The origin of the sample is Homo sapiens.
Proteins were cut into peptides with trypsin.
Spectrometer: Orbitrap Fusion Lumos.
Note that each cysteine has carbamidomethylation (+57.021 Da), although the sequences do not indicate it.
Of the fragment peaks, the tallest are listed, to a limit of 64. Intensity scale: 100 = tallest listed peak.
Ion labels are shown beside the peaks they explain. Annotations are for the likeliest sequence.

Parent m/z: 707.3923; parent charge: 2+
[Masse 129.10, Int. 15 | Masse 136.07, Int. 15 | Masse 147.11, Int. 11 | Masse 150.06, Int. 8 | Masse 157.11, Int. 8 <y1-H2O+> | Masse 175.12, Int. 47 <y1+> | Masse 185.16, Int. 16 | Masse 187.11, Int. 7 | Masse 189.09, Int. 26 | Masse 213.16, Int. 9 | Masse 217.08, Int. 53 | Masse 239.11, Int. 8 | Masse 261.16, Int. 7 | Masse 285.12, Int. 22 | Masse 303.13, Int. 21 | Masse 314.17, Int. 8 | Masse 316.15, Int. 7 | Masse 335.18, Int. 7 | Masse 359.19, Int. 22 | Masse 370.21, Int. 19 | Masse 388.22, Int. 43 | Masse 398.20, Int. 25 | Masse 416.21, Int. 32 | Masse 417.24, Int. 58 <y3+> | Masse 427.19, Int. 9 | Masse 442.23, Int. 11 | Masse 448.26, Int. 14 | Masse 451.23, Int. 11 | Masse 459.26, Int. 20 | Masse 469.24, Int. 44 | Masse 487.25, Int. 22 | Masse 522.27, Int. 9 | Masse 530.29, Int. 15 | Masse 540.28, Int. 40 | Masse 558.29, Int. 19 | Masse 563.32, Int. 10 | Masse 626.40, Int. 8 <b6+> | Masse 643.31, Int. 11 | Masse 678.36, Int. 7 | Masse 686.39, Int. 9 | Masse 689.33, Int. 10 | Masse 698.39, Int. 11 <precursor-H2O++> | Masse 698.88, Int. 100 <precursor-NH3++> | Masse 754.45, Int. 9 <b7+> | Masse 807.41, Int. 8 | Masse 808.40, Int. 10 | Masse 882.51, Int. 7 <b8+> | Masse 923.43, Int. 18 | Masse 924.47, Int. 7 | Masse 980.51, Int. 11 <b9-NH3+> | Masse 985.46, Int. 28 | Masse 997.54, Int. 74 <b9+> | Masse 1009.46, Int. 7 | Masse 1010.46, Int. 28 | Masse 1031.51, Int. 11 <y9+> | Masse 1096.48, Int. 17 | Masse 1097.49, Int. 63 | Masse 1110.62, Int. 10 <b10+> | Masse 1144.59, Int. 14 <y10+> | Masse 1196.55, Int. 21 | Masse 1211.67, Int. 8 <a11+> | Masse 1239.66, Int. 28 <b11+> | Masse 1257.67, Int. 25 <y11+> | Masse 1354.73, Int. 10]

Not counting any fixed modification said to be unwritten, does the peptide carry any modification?
No, nothing to report.

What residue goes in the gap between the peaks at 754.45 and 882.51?
It works out to 128.06, which fits glutamine (Q) (residue mass 128.06).

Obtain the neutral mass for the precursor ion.
In daltons, 1412.770, from (m/z − 1.00728) × 2.

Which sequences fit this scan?
RLLGSVQQDLER
Confidence: 99%
Lower-ranked matches: none close

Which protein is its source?
Pre-B-cell leukemia transcription factor-interacting protein 1 (PBXIP1, Q96AQ6), residues 403 to 414.